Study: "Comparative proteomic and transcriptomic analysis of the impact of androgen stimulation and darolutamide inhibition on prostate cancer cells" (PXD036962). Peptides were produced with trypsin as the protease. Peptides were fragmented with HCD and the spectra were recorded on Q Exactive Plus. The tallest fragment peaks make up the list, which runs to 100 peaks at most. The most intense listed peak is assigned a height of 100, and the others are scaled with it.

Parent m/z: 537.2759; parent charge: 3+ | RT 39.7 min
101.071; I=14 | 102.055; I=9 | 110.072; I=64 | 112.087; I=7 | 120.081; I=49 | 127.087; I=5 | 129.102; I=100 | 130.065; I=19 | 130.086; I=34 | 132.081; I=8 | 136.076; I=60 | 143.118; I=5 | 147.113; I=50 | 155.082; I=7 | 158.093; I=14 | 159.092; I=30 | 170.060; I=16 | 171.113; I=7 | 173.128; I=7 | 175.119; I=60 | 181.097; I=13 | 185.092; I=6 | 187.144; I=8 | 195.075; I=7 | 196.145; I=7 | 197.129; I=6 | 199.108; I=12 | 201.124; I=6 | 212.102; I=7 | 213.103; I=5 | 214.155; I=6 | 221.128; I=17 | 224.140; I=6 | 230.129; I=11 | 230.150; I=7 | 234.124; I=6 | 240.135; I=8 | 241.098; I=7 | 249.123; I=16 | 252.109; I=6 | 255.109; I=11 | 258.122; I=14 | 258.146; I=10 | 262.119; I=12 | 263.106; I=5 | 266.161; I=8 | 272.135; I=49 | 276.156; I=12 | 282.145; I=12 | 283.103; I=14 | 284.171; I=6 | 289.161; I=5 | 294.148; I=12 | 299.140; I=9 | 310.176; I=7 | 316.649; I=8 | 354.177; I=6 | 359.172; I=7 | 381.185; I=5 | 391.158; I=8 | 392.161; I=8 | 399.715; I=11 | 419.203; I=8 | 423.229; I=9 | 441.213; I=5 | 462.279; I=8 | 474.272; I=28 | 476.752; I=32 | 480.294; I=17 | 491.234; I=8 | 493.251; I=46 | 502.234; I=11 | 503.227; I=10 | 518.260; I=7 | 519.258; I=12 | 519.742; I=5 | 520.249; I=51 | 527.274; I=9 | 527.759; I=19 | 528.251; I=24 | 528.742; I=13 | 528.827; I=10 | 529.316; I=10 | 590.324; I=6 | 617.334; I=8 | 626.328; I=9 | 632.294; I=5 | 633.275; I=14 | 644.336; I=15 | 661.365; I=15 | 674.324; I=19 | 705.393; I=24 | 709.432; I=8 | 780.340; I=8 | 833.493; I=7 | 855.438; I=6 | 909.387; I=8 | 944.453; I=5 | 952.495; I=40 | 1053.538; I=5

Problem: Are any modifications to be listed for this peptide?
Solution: No modification to report.

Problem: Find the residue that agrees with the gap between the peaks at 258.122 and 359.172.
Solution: It works out to 101.050, which fits threonine (T) (residue mass 101.048).

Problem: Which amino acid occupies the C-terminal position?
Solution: Arginine (R)

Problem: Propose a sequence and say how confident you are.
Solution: WATPTTPGHAQSLSR
P(correct): 0.99

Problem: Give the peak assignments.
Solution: imm(Q) = 101.071, imm(H) = 110.072, imm(R-NH3) = 112.087, y1-NH3 = 158.093, imm(W) = 159.092, y1 = 175.119, a2 = 230.129, b2 = 258.122, b3 = 359.172, y7 2+ = 399.715, y9 2+ = 476.752, internal PGHAQ = 491.234, y10-H2O 2+ = 518.260, y10 2+ = 527.274, y5 = 590.324, y12 2+ = 626.328, y6-NH3 = 644.336, y6 = 661.365, y8 = 855.438, y9 = 952.495, y10 = 1053.538

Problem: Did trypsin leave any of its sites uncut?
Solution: No missed sites.

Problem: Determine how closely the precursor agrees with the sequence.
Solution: The theoretical m/z is 537.2742, which gives an error of +3.1 ppm.

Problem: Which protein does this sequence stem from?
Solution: Signal-induced proliferation-associated 1-like protein 3 (SIPA1L3, O60292), residues 1098 to 1112.

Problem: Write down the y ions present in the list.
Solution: y1, y5, y6, y7, y8, y9, y10 and y12.